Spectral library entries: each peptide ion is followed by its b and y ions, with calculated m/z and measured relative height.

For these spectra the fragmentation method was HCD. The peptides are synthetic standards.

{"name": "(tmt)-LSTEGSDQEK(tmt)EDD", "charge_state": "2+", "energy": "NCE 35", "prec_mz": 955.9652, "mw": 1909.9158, "Mz": [343.254,430.286,531.334,660.377,717.398,735.372,767.412,804.430,831.933,864.415,889.446,919.457,992.473,1047.516,1107.500,1176.558,1194.532,1251.554,1380.596,1481.644,1568.676], "RelativeIntensity": [1.00,0.56,0.31,0.50,0.19,0.50,0.19,0.12,0.25,0.19,0.56,0.88,0.44,0.12,0.06,0.25,0.12,0.38,0.06,0.06,0.19], "assignment": ["b1","b2","b3","b4","b5","y4","b10^2","b6","b11^2","y5","b12^2","b7","y6","b8","y7","b9","y8","y9","y10","y11","y12"]}

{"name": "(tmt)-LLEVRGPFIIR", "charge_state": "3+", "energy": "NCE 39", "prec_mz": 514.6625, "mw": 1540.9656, "Mz": [175.119,288.203,323.208,343.254,351.719,401.287,420.779,429.769,449.290,456.338,479.303,497.816,543.825,548.355,571.350,585.381,600.367,627.892,645.408,684.449,702.430], "RelativeIntensity": [0.53,0.06,0.06,0.18,0.01,0.07,0.13,0.03,0.07,0.23,1.00,0.01,0.02,0.08,0.32,0.54,0.07,0.26,0.10,0.14,0.28], "assignment": ["y1","y2","y5^2","b1","y6^2","y3","b5^2","y7^2","b6^2","b2","y8^2","b7^2","y9^2","y4","b8^2","b3","y10^2","b9^2","y5","b4","y6"]}

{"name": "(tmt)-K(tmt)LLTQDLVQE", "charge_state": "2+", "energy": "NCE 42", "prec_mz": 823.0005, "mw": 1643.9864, "Mz": [148.060,276.119,521.855,579.368,587.428,635.910,700.512,813.596,914.644,1042.703,1157.729], "RelativeIntensity": [0.02,0.01,0.07,1.00,0.13,0.05,0.05,0.04,0.02,0.01,0.11], "assignment": ["y1","y2","b5^2","b6^2","b1","b7^2","b2","b3","b4","b5","b6"]}

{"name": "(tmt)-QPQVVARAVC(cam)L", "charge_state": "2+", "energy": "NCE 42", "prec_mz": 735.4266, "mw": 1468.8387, "Mz": [132.102,292.133,358.229,391.201,455.282,504.811,540.330,583.340,589.864,618.339,682.409,689.376,781.477,788.445,852.514,887.513,1015.572,1112.625], "RelativeIntensity": [0.03,0.18,1.00,0.02,0.04,0.10,0.02,0.23,0.03,0.06,0.32,0.08,0.11,0.08,0.07,0.10,0.06,0.62], "assignment": ["y1","y2","b1","y3","b2","b7^2","b8^2","b3","b9^2","y5","b4","y6","b5","y7","b6","y8","y9","y10"]}

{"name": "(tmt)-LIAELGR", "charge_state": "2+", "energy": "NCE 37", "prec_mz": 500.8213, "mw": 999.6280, "Mz": [175.119,232.140,343.254,345.224,456.338,474.267,527.375,545.304,656.418,658.388,769.502,826.524], "RelativeIntensity": [0.46,0.06,0.42,0.55,0.32,0.05,0.39,0.22,1.00,0.41,0.20,0.18], "assignment": ["y1","y2","b1","y3","b2","y4","b3","y5","b4","y6","b5","b6"]}

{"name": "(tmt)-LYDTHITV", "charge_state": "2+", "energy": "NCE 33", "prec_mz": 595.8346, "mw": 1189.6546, "Mz": [110.071,219.134,332.218,343.254,430.229,486.771,506.318,537.295,570.325,621.345,722.392,859.451,972.535], "RelativeIntensity": [0.50,0.09,0.01,0.03,1.00,0.17,0.02,0.17,0.03,0.32,0.55,0.25,0.02], "assignment": ["immonium H","y2","y3","b1","b5^2","b6^2","b2","b7^2","y5","b3","b4","b5","b6"]}

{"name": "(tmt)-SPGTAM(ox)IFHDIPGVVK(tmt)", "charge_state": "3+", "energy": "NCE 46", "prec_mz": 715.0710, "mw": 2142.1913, "Mz": [317.202,376.276,471.276,475.344,572.324,574.413,594.308,631.434,643.361,651.821,728.487,790.397,903.481,956.598,1050.549], "RelativeIntensity": [0.50,0.82,0.11,0.40,0.41,0.09,0.01,0.23,1.00,0.03,0.73,0.43,0.10,0.03,0.04], "assignment": ["b1","y1","b3","y2","b4","y3","b9^2","y4","b5","b10^2","y5","b6","b7","y7","b8"]}

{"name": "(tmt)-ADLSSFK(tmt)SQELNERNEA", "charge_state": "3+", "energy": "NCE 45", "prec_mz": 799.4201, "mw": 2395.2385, "Mz": [301.207,333.140,416.234,489.242,529.318,604.358,616.350,618.284,647.874,703.382,711.903,732.327,776.425,845.411,850.451,974.454,1102.512,1189.544], "RelativeIntensity": [0.31,0.01,1.00,0.14,0.16,0.05,0.13,0.03,0.02,0.13,0.03,0.02,0.04,0.06,0.05,0.02,0.02,0.03], "assignment": ["b1","y3","b2","y4","b3","b7^2","b4","y5","b8^2","b5","b9^2","y6","b10^2","y7","b6","y8","y9","y10"]}

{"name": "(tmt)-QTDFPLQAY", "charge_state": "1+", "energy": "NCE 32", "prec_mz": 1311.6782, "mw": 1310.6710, "Mz": [182.081,358.229,381.177,459.276,574.303,591.314,721.372,738.382,818.425,931.509,1059.567,1130.604], "RelativeIntensity": [0.02,0.13,0.01,0.07,1.00,0.06,0.53,0.02,0.14,0.18,0.26,0.11], "assignment": ["y1","b1","y3","b2","b3","y5","b4","y6","b5","b6","b7","b8"]}

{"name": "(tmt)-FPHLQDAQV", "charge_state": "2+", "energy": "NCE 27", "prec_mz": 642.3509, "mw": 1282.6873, "Mz": [246.145,317.182,362.721,377.239,426.750,432.209,474.291,484.264,519.782,560.267,583.811,611.350,673.352,724.434,852.493,907.463,967.520,1038.557], "RelativeIntensity": [0.10,0.02,0.07,0.10,0.23,0.02,0.02,0.53,0.68,0.05,1.00,0.20,0.02,0.16,0.07,0.03,0.05,0.10], "assignment": ["y2","y3","b4^2","b1","b5^2","y4","b2","b6^2","b7^2","y5","b8^2","b3","y6","b4","b5","y8","b6","b7"]}

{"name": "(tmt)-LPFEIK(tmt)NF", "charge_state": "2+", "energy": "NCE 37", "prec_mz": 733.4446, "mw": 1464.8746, "Mz": [343.254,440.307,562.321,587.375,593.884,637.387,650.905,716.418,750.471,829.502,879.514,1026.582,1123.635], "RelativeIntensity": [1.00,0.02,0.03,0.04,0.07,0.24,0.09,0.15,0.18,0.07,0.11,0.06,0.89], "assignment": ["b1","b2","y7^2","b3","b6^2","y3","b7^2","b4","y4","b5","y5","y6","y7"]}